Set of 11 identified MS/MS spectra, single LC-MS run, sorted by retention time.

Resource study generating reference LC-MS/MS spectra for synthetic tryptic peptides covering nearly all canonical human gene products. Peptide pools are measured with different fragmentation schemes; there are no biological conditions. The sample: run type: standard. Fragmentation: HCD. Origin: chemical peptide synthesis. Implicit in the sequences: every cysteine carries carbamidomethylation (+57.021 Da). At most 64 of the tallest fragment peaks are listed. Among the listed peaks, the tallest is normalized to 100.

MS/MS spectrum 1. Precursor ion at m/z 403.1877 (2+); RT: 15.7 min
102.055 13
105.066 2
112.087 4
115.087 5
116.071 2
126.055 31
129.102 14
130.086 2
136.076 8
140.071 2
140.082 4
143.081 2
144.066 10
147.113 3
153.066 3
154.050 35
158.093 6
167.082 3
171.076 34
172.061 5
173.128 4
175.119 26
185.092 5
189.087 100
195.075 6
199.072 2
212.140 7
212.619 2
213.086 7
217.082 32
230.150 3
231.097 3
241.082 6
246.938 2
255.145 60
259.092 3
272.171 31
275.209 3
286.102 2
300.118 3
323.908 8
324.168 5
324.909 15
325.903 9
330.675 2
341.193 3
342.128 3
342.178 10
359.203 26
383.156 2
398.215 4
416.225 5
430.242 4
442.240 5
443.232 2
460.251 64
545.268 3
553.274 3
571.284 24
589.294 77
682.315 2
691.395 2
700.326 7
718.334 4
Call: SEETSPR
Confidence: confident
Runners-up: none found
Explained peaks:
102.055 13 Imm-E
105.066 2 none
112.087 4 Imm-R-NH3
115.087 5 none
116.071 2 none
126.055 31 none
129.102 14 none
130.086 2 none
136.076 8 none
140.071 2 none
140.082 4 none
143.081 2 none
144.066 10 none
147.113 3 none
153.066 3 none
154.050 35 none
158.093 6 y1-NH3
167.082 3 int. SP-H2O
171.076 34 none
172.061 5 none
173.128 4 none
175.119 26 y1
185.092 5 int. SP
189.087 100 a2
195.075 6 none
199.072 2 b2-H2O
212.140 7 none
212.619 2 none
213.086 7 int. ET-H2O
217.082 32 b2
230.150 3 none
231.097 3 int. ET
241.082 6 int. EE-H2O
246.938 2 none
255.145 60 y2-NH3
259.092 3 int. EE
272.171 31 y2
275.209 3 none
286.102 2 none
300.118 3 none
323.908 8 none
324.168 5 none
324.909 15 none
325.903 9 none
330.675 2 none
341.193 3 y3-H2O
342.128 3 none
342.178 10 y3-NH3
359.203 26 y3
383.156 2 none
398.215 4 none
416.225 5 none
430.242 4 none
442.240 5 y4-H2O
443.232 2 none
460.251 64 y4
545.268 3 none
553.274 3 none
571.284 24 y5-H2O
589.294 77 y5
682.315 2 none
691.395 2 none
700.326 7 y6-H2O
718.334 4 y6

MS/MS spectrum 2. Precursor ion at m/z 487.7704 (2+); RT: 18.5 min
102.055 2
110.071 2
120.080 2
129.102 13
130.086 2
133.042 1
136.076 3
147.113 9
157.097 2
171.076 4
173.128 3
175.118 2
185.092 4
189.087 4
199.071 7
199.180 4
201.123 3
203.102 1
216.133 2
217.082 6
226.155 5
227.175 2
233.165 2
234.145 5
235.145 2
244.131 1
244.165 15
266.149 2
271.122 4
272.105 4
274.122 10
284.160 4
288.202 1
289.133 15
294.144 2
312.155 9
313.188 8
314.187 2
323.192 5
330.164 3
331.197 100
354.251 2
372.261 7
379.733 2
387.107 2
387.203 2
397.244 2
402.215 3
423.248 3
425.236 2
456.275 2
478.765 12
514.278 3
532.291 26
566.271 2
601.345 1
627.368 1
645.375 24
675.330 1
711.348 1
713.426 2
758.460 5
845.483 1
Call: ESIICKPK
Confidence: confident
Runners-up: none found
Explained peaks:
102.055 2 a1
110.071 2 none
120.080 2 none
129.102 13 y1-H2O
130.086 2 y1-NH3
133.042 1 Imm-C(cam)
136.076 3 none
147.113 9 y1
157.097 2 none
171.076 4 none
173.128 3 none
175.118 2 none
185.092 4 none
189.087 4 a2
199.071 7 b2-H2O
199.180 4 none
201.123 3 none
203.102 1 none
216.133 2 none
217.082 6 b2
226.155 5 y2-H2O
227.175 2 none
233.165 2 none
234.145 5 none
235.145 2 none
244.131 1 none
244.165 15 y2
266.149 2 none
271.122 4 none
272.105 4 none
274.122 10 none
284.160 4 none
288.202 1 none
289.133 15 none
294.144 2 none
312.155 9 b3-H2O
313.188 8 none
314.187 2 none
323.192 5 y5(2+)
330.164 3 b3
331.197 100 none
354.251 2 y3-H2O
372.261 7 y3
379.733 2 y6(2+)
387.107 2 none
387.203 2 int. IIC
397.244 2 none
402.215 3 int. ICK
423.248 3 y7(2+)
425.236 2 b4-H2O
456.275 2 none
478.765 12 parent-H2O(2+)
514.278 3 y4-H2O
532.291 26 y4
566.271 2 none
601.345 1 none
627.368 1 none
645.375 24 y5
675.330 1 none
711.348 1 none
713.426 2 none
758.460 5 y6
845.483 1 y7

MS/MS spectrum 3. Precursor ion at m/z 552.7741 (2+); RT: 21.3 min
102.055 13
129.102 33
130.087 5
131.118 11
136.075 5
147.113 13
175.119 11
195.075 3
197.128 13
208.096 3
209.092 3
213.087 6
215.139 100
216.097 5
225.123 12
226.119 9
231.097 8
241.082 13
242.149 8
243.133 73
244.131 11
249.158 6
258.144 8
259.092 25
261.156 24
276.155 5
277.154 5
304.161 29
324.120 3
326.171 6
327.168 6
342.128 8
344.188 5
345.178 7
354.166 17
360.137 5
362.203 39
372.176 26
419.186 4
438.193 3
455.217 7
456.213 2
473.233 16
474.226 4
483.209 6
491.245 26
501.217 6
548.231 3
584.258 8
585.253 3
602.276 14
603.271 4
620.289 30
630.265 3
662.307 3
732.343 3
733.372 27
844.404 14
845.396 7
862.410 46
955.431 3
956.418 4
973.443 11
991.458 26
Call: IEELEETNK
Confidence: confident
Runners-up: none found
Explained peaks:
102.055 13 Imm-E
129.102 33 y1-H2O
130.087 5 y1-NH3
131.118 11 none
136.075 5 none
147.113 13 y1
175.119 11 none
195.075 3 none
197.128 13 none
208.096 3 none
209.092 3 none
213.087 6 int. ET-H2O
215.139 100 a2
216.097 5 int. TN
225.123 12 b2-H2O
226.119 9 none
231.097 8 int. ET
241.082 13 int. EE-H2O
242.149 8 none
243.133 73 b2
244.131 11 y2-NH3
249.158 6 none
258.144 8 none
259.092 25 int. EE
261.156 24 y2
276.155 5 none
277.154 5 none
304.161 29 none
324.120 3 none
326.171 6 none
327.168 6 none
342.128 8 int. EET-H2O
344.188 5 none
345.178 7 y3-NH3
354.166 17 b3-H2O
360.137 5 int. EET
362.203 39 y3
372.176 26 b3
419.186 4 none
438.193 3 none
455.217 7 none
456.213 2 none
473.233 16 y4-H2O
474.226 4 none
483.209 6 none
491.245 26 y4
501.217 6 int. EELE
548.231 3 none
584.258 8 none
585.253 3 none
602.276 14 y5-H2O
603.271 4 none
620.289 30 y5
630.265 3 none
662.307 3 none
732.343 3 none
733.372 27 y6
844.404 14 none
845.396 7 y7-NH3
862.410 46 y7
955.431 3 none
956.418 4 none
973.443 11 y8-H2O
991.458 26 y8

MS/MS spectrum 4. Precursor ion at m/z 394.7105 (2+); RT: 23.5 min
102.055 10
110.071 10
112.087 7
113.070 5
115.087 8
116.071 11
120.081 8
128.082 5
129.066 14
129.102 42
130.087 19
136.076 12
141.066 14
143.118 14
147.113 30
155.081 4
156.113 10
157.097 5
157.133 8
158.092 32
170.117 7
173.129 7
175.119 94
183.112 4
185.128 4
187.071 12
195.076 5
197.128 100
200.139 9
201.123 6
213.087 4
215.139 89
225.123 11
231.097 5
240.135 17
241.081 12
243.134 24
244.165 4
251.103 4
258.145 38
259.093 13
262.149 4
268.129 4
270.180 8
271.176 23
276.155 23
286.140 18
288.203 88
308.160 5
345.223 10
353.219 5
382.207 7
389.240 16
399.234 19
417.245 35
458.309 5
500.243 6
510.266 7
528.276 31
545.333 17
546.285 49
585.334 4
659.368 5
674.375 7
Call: ELEELR
Confidence: confident
Runners-up: none found
Explained peaks:
102.055 10 a1
110.071 10 none
112.087 7 Imm-R-NH3
113.070 5 none
115.087 8 none
116.071 11 none
120.081 8 none
128.082 5 none
129.066 14 none
129.102 42 none
130.087 19 none
136.076 12 none
141.066 14 none
143.118 14 none
147.113 30 none
155.081 4 none
156.113 10 none
157.097 5 none
157.133 8 none
158.092 32 y1-NH3
170.117 7 none
173.129 7 none
175.119 94 y1
183.112 4 none
185.128 4 none
187.071 12 none
195.076 5 none
197.128 100 none
200.139 9 none
201.123 6 none
213.087 4 none
215.139 89 a2
225.123 11 b2-H2O
231.097 5 int. EE-CO
240.135 17 none
241.081 12 int. EE-H2O
243.134 24 b2
244.165 4 none
251.103 4 none
258.145 38 none
259.093 13 int. EE
262.149 4 none
268.129 4 none
270.180 8 none
271.176 23 y2-NH3
276.155 23 none
286.140 18 none
288.203 88 y2
308.160 5 none
345.223 10 none
353.219 5 none
382.207 7 none
389.240 16 none
399.234 19 y3-H2O
417.245 35 y3
458.309 5 none
500.243 6 none
510.266 7 none
528.276 31 y4-H2O
545.333 17 none
546.285 49 y4
585.334 4 none
659.368 5 y5
674.375 7 none

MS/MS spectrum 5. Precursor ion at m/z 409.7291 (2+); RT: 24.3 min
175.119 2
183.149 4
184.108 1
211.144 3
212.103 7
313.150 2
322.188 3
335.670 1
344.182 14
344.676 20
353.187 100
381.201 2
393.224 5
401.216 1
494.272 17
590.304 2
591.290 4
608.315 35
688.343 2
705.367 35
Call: IPNTAFR
Confidence: confident
Runners-up: none found
Explained peaks:
175.119 2 y1
183.149 4 a2
184.108 1 int. PN-CO
211.144 3 b2
212.103 7 int. PN
313.150 2 int. PNT
322.188 3 y2
335.670 1 none
344.182 14 y6-H2O(2+)
344.676 20 y6-NH3(2+)
353.187 100 y6(2+)
381.201 2 none
393.224 5 y3
401.216 1 parent-NH3(2+)
494.272 17 y4
590.304 2 y5-H2O
591.290 4 y5-NH3
608.315 35 y5
688.343 2 y6-NH3
705.367 35 y6

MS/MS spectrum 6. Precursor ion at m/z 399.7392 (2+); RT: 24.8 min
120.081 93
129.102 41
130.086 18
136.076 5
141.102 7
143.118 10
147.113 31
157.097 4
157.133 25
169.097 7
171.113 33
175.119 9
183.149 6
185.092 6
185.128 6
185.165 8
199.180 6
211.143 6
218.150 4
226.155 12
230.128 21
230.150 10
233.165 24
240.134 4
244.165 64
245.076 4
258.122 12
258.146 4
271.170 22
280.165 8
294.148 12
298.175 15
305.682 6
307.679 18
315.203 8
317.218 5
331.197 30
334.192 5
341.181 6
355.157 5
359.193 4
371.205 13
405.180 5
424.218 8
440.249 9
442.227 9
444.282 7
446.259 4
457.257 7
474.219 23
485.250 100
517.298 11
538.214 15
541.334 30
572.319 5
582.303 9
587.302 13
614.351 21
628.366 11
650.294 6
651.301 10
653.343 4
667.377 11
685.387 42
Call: IGSPLSPK
Confidence: confident
Runners-up: none found
Explained peaks:
120.081 93 none
129.102 41 y1-H2O
130.086 18 y1-NH3
136.076 5 none
141.102 7 none
143.118 10 a2
147.113 31 y1
157.097 4 none
157.133 25 none
169.097 7 none
171.113 33 b2
175.119 9 none
183.149 6 none
185.092 6 none
185.128 6 none
185.165 8 none
199.180 6 none
211.143 6 none
218.150 4 none
226.155 12 y2-H2O
230.128 21 none
230.150 10 a3
233.165 24 none
240.134 4 b3-H2O
244.165 64 y2
245.076 4 none
258.122 12 none
258.146 4 b3
271.170 22 y5(2+)
280.165 8 int. SPL-H2O
294.148 12 none
298.175 15 int. SPL
305.682 6 y6-H2O(2+)
307.679 18 none
315.203 8 none
317.218 5 none
331.197 30 y3
334.192 5 y7-H2O(2+)
341.181 6 none
355.157 5 none
359.193 4 none
371.205 13 none
405.180 5 none
424.218 8 none
440.249 9 none
442.227 9 none
444.282 7 y4
446.259 4 none
457.257 7 none
474.219 23 none
485.250 100 none
517.298 11 none
538.214 15 none
541.334 30 y5
572.319 5 none
582.303 9 none
587.302 13 none
614.351 21 none
628.366 11 y6
650.294 6 none
651.301 10 none
653.343 4 none
667.377 11 y7-H2O
685.387 42 y7

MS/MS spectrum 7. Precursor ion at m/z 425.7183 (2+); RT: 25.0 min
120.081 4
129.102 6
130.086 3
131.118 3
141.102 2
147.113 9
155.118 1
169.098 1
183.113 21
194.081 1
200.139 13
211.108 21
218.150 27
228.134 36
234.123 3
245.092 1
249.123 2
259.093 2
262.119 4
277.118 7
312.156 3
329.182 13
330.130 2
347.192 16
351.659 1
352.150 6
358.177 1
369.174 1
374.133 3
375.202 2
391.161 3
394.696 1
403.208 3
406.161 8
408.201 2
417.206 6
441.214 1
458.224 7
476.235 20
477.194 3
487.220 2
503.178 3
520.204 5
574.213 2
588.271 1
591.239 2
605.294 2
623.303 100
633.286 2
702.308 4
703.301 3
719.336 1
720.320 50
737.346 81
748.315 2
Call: LNFEEAK
Confidence: confident
Runners-up: none found
Explained peaks:
120.081 4 Imm-F
129.102 6 y1-H2O
130.086 3 y1-NH3
131.118 3 none
141.102 2 none
147.113 9 y1
155.118 1 none
169.098 1 none
183.113 21 none
194.081 1 none
200.139 13 a2
211.108 21 b2-NH3
218.150 27 y2
228.134 36 b2
234.123 3 int. NF-CO
245.092 1 none
249.123 2 int. FE-CO
259.093 2 int. EE
262.119 4 int. NF
277.118 7 int. FE
312.156 3 y5(2+)
329.182 13 y3-H2O
330.130 2 int. EEA
347.192 16 y3
351.659 1 none
352.150 6 none
358.177 1 b3-NH3
369.174 1 y6(2+)
374.133 3 none
375.202 2 b3
391.161 3 int. NFE
394.696 1 none
403.208 3 none
406.161 8 int. FEE
408.201 2 none
417.206 6 parent-NH3(2+)
441.214 1 none
458.224 7 y4-H2O
476.235 20 y4
477.194 3 int. FEEA
487.220 2 b4-NH3
503.178 3 none
520.204 5 int. NFEE
574.213 2 none
588.271 1 none
591.239 2 none
605.294 2 y5-H2O
623.303 100 y5
633.286 2 b5
702.308 4 none
703.301 3 none
719.336 1 y6-H2O
720.320 50 y6-NH3
737.346 81 y6
748.315 2 none

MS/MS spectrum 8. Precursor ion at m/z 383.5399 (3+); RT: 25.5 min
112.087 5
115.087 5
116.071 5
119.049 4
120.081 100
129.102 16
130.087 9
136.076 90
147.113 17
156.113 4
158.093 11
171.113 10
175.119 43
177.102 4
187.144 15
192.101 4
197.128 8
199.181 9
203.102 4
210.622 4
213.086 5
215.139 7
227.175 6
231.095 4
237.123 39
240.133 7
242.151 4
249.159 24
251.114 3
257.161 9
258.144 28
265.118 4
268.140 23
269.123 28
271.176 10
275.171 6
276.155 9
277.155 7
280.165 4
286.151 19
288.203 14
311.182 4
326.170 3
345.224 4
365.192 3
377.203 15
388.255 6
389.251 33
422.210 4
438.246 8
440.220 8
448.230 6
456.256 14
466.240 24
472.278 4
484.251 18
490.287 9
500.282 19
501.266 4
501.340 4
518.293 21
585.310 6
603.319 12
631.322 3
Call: ERPTFETLR
Confidence: confident
Runners-up: none found
Explained peaks:
112.087 5 Imm-R-NH3
115.087 5 none
116.071 5 none
119.049 4 none
120.081 100 Imm-F
129.102 16 none
130.087 9 none
136.076 90 none
147.113 17 none
156.113 4 none
158.093 11 y1-NH3
171.113 10 none
175.119 43 y1
177.102 4 none
187.144 15 int. TL-CO
192.101 4 none
197.128 8 int. TL-H2O
199.181 9 none
203.102 4 int. ET-CO
210.622 4 none
213.086 5 int. ET-H2O
215.139 7 int. TL
227.175 6 none
231.095 4 int. ET
237.123 39 none
240.133 7 none
242.151 4 none
249.159 24 none
251.114 3 none
257.161 9 none
258.144 28 none
265.118 4 none
268.140 23 b2-H2O
269.123 28 b2-NH3
271.176 10 y2-NH3
275.171 6 none
276.155 9 none
277.155 7 none
280.165 4 none
286.151 19 b2
288.203 14 y2
311.182 4 none
326.170 3 none
345.224 4 none
365.192 3 b3-H2O
377.203 15 none
388.255 6 none
389.251 33 y3
422.210 4 none
438.246 8 none
440.220 8 none
448.230 6 none
456.256 14 a4
466.240 24 b4-H2O
472.278 4 none
484.251 18 b4
490.287 9 none
500.282 19 y4-H2O
501.266 4 y4-NH3
501.340 4 none
518.293 21 y4
585.310 6 none
603.319 12 none
631.322 3 b5

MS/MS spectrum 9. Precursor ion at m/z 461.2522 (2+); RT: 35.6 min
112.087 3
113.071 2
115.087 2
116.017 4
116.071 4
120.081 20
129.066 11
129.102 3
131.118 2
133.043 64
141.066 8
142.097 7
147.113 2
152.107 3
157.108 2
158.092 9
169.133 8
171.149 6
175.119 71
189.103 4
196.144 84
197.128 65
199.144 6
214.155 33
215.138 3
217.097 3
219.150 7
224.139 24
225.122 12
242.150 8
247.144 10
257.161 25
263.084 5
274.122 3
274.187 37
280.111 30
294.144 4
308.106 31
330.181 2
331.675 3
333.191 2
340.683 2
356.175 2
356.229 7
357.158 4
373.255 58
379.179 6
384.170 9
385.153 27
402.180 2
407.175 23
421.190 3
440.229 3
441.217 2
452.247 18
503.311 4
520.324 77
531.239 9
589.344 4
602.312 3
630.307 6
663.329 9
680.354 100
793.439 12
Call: QLCFVVR
Confidence: confident
Runners-up: none found
Explained peaks:
112.087 3 Imm-R-NH3
113.071 2 none
115.087 2 none
116.017 4 none
116.071 4 none
120.081 20 Imm-F
129.066 11 none
129.102 3 none
131.118 2 none
133.043 64 Imm-C(cam)
141.066 8 none
142.097 7 none
147.113 2 none
152.107 3 none
157.108 2 y1-H2O
158.092 9 y1-NH3
169.133 8 none
171.149 6 int. VV-CO
175.119 71 y1
189.103 4 none
196.144 84 none
197.128 65 none
199.144 6 int. VV
214.155 33 a2
215.138 3 none
217.097 3 none
219.150 7 int. FV-CO
224.139 24 b2-H2O
225.122 12 b2-NH3
242.150 8 b2
247.144 10 int. FV
257.161 25 y2-NH3
263.084 5 none
274.122 3 int. LC
274.187 37 y2
280.111 30 int. CF-CO
294.144 4 none
308.106 31 int. CF
330.181 2 none
331.675 3 none
333.191 2 none
340.683 2 y5(2+)
356.175 2 none
356.229 7 y3-NH3
357.158 4 none
373.255 58 y3
379.179 6 none
384.170 9 b3-H2O
385.153 27 b3-NH3
402.180 2 b3
407.175 23 int. CFV
421.190 3 int. LCF
440.229 3 none
441.217 2 none
452.247 18 parent-H2O(2+)
503.311 4 none
520.324 77 y4
531.239 9 b4-H2O
589.344 4 none
602.312 3 none
630.307 6 b5-H2O
663.329 9 y5-NH3
680.354 100 y5
793.439 12 y6

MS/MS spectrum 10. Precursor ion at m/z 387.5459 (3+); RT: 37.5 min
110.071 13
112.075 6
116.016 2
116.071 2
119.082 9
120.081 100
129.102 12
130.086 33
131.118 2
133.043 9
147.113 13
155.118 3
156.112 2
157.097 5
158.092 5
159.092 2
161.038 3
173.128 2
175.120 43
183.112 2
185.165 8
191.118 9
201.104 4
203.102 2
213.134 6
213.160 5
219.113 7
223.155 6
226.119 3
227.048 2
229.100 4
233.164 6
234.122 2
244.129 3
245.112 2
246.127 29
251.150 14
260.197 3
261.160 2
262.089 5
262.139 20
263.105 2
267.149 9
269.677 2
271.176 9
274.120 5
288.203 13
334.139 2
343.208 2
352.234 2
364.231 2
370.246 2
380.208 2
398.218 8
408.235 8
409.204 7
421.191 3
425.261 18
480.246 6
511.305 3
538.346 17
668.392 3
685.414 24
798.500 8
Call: TTCLFLHLR
Confidence: confident
Runners-up: none found
Explained peaks:
110.071 13 Imm-H
112.075 6 none
116.016 2 none
116.071 2 none
119.082 9 none
120.081 100 Imm-F
129.102 12 none
130.086 33 none
131.118 2 none
133.043 9 Imm-C(cam)
147.113 13 none
155.118 3 none
156.112 2 none
157.097 5 none
158.092 5 y1-NH3
159.092 2 none
161.038 3 none
173.128 2 none
175.120 43 y1
183.112 2 none
185.165 8 none
191.118 9 none
201.104 4 none
203.102 2 b2
213.134 6 y3(2+)
213.160 5 none
219.113 7 none
223.155 6 int. LH-CO
226.119 3 none
227.048 2 none
229.100 4 none
233.164 6 none
234.122 2 none
244.129 3 none
245.112 2 none
246.127 29 int. CL-CO
251.150 14 int. LH
260.197 3 none
261.160 2 y4-NH3(2+)
262.089 5 none
262.139 20 none
263.105 2 none
267.149 9 none
269.677 2 y4(2+)
271.176 9 y2-NH3
274.120 5 int. CL
288.203 13 y2
334.139 2 none
343.208 2 y5(2+)
352.234 2 none
364.231 2 int. LHL
370.246 2 none
380.208 2 none
398.218 8 int. FLH
408.235 8 y3-NH3
409.204 7 none
421.191 3 int. CLF
425.261 18 y3
480.246 6 none
511.305 3 int. LFLH
538.346 17 y4
668.392 3 y5-NH3
685.414 24 y5
798.500 8 y6

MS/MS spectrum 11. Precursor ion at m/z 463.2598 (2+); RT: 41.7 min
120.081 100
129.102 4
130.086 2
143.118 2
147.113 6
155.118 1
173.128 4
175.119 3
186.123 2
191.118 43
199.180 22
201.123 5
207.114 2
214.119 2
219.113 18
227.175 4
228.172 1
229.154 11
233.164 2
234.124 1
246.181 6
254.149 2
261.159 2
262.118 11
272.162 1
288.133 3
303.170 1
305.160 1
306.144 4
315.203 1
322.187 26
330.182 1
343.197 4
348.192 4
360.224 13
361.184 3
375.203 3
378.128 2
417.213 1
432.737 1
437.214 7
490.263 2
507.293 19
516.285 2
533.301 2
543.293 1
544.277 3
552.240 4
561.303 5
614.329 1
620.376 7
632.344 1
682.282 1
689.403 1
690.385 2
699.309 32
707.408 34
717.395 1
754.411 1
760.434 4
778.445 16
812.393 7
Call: FASLFNVK
Confidence: confident
Runners-up: none found
Explained peaks:
120.081 100 Imm-F
129.102 4 y1-H2O
130.086 2 y1-NH3
143.118 2 none
147.113 6 y1
155.118 1 none
173.128 4 int. SL-CO
175.119 3 none
186.123 2 int. NV-CO
191.118 43 a2
199.180 22 none
201.123 5 int. SL
207.114 2 none
214.119 2 int. NV
219.113 18 b2
227.175 4 none
228.172 1 y2-H2O
229.154 11 y2-NH3
233.164 2 int. LF-CO
234.124 1 int. FN-CO
246.181 6 y2
254.149 2 y4(2+)
261.159 2 int. LF
262.118 11 int. FN
272.162 1 int. ASL
288.133 3 b3-H2O
303.170 1 none
305.160 1 none
306.144 4 b3
315.203 1 none
322.187 26 none
330.182 1 int. SLF-H2O
343.197 4 y3-NH3
348.192 4 int. SLF
360.224 13 y3
361.184 3 int. FNV
375.203 3 int. LFN
378.128 2 none
417.213 1 none
432.737 1 none
437.214 7 none
490.263 2 y4-NH3
507.293 19 y4
516.285 2 none
533.301 2 none
543.293 1 none
544.277 3 none
552.240 4 none
561.303 5 none
614.329 1 none
620.376 7 y5
632.344 1 none
682.282 1 none
689.403 1 y6-H2O
690.385 2 y6-NH3
699.309 32 none
707.408 34 y6
717.395 1 none
754.411 1 none
760.434 4 y7-H2O
778.445 16 y7
812.393 7 none